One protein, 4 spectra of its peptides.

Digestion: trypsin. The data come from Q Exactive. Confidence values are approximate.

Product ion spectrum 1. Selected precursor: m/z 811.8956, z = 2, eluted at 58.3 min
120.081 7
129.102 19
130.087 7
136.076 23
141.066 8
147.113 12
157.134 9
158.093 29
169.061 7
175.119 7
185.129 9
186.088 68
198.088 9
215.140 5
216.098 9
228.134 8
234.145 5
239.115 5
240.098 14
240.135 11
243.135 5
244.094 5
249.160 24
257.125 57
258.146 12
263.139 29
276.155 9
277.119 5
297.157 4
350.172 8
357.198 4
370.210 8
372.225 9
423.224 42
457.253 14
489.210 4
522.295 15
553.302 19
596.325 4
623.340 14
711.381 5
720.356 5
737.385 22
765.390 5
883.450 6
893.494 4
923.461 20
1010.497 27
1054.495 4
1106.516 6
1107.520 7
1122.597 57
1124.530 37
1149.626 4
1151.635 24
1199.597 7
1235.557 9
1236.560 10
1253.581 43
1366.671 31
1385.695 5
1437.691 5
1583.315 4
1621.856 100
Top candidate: NAALENSWNTVFEK (almost certain, 99%)
Annotation:
* 147.113 = y1
* 276.155 = y2
* 423.224 = y3
* 522.295 = y4
* 623.340 = y5
* 737.385 = y6
* 923.461 = y7
* 1010.497 = y8
* 1124.530 = y9
* 1253.581 = y10
* 1366.671 = y11
* 1437.691 = y12
* 186.088 = b2
* 257.125 = b3
* 370.210 = b4
* 129.102 = y1-H2O
* 130.087 = y1-NH3
* 258.146 = y2-H2O
* 720.356 = y6-NH3
* 1107.520 = y9-NH3
* 1236.560 = y10-NH3
* 169.061 = b2-NH3
* 239.115 = b3-H2O
* 240.098 = b3-NH3
* 158.093 = a2
* 157.134 = internal AL-CO
* 185.129 = internal AL
* 198.088 = internal NT-H2O
* 215.140 = internal LE-CO
* 216.098 = internal NT
* 243.135 = internal LE
* 244.094 = internal EN
* 277.119 = internal FE
* 489.210 = internal SWNT
* 120.081 = immonium F

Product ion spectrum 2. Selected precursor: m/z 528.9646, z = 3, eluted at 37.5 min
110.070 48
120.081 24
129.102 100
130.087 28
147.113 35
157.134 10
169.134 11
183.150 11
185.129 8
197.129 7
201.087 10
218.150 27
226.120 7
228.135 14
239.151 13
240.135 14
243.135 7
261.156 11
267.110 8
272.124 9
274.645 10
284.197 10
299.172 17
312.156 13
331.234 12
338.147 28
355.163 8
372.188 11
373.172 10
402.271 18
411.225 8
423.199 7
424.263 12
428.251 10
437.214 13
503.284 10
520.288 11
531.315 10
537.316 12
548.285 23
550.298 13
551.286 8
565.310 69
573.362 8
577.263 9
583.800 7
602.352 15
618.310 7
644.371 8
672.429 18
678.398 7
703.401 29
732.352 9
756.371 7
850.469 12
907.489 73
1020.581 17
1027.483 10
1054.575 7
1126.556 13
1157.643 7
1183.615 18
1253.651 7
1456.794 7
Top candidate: KVAEHLGFTAEALAK (almost certain, 99%)
Annotation:
* 147.113 = y1
* 218.150 = y2
* 331.234 = y3
* 402.271 = y4
* 531.315 = y5
* 602.352 = y6
* 703.401 = y7
* 850.469 = y8
* 907.489 = y9
* 1020.581 = y10
* 1157.643 = y11
* 1456.794 = y14
* 428.251 = b4
* 565.310 = b5
* 678.398 = b6
* 1054.575 = b10
* 1183.615 = b11
* 129.102 = y1-H2O
* 130.087 = y1-NH3
* 411.225 = b4-NH3
* 548.285 = b5-NH3
* 274.645 = b5-NH3++
* 583.800 = b11-NH3++
* 537.316 = a5
* 157.134 = internal AL-CO
* 185.129 = internal AL
* 201.087 = internal AE
* 267.110 = internal EH
* 272.124 = internal AEA
* 338.147 = internal AEH
* 373.172 = internal TAEA
* 437.214 = internal VAEH
* 110.070 = immonium H
* 120.081 = immonium F
Probable co-eluting peptide: VQALEEANNDLENK/3 at m/z 529.59, with b2 228.135, y2 261.156, b3 299.172, y4 503.284, y5 618.310, y6 732.352

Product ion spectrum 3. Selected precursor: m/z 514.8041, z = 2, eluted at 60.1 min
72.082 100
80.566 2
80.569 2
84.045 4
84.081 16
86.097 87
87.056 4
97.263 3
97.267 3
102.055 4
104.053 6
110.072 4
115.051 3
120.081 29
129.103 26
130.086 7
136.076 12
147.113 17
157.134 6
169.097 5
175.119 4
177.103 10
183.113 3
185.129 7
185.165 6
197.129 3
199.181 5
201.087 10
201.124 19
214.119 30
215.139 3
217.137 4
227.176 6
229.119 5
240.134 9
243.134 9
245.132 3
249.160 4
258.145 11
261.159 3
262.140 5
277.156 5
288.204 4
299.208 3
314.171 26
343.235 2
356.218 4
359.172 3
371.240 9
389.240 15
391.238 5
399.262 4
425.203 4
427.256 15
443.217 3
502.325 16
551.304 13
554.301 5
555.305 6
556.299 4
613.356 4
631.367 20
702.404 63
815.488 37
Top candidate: GGVLAELLEK (almost certain, 99%)
Annotation:
* 147.113 = y1
* 389.240 = y3
* 502.325 = y4
* 631.367 = y5
* 702.404 = y6
* 815.488 = y7
* 115.051 = b2
* 214.119 = b3
* 129.103 = y1-H2O
* 130.086 = y1-NH3
* 258.145 = y2-H2O
* 613.356 = y5-H2O
* 87.056 = a2
* 157.134 = internal LA-CO
* 185.129 = internal LA
* 199.181 = internal LL-CO
* 201.087 = internal AE
* 215.139 = internal EL-CO
* 227.176 = internal LL
* 243.134 = internal EL
* 314.171 = internal LAE
* 356.218 = internal ELL
* 427.256 = internal LAEL
* 72.082 = immonium V
* 84.045 = immonium E-H2O
* 84.081 = immonium K-NH3
* 86.097 = immonium L/I
* 102.055 = immonium E

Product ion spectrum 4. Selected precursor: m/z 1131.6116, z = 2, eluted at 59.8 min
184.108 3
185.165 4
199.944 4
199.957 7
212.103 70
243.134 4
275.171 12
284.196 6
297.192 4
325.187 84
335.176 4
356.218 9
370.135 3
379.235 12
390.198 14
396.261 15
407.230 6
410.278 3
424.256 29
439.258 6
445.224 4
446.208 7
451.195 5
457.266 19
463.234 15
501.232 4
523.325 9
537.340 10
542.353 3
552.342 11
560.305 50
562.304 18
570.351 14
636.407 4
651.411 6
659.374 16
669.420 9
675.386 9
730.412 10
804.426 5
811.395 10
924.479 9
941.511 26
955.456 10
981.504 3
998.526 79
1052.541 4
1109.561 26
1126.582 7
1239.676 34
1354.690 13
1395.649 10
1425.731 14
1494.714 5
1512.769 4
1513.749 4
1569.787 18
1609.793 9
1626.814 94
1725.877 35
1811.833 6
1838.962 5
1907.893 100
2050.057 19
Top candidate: VLPNLVGGSADLQGPNAVGIDGAK (almost certain, 99%)
Annotation:
* 275.171 = y3
* 390.198 = y4
* 560.305 = y6
* 659.374 = y7
* 730.412 = y8
* 941.511 = y10
* 998.526 = y11
* 1126.582 = y12
* 1239.676 = y13
* 1354.690 = y14
* 1425.731 = y15
* 1512.769 = y16
* 1569.787 = y17
* 1626.814 = y18
* 1725.877 = y19
* 1838.962 = y20
* 2050.057 = y22
* 424.256 = b4
* 537.340 = b5
* 636.407 = b6
* 924.479 = y10-NH3
* 981.504 = y11-NH3
* 1109.561 = y12-NH3
* 1609.793 = y18-NH3
* 407.230 = b4-NH3
* 185.165 = a2
* 396.261 = a4
* 184.108 = internal PN-CO
* 212.103 = internal PN
* 325.187 = internal LPN

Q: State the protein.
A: Transketolase (tkt, A0A0B7GWP7, Treponema phagedenis).

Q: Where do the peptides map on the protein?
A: NAALENSWNTVFEK (302-315), GGVLAELLEK (334-343), VLPNLVGGSADLQGPNAVGIDGAK (371-394), KVAEHLGFTAEALAK (640-654).

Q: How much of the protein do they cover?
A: The protein has 656 residues and they cover 63 of them (10%).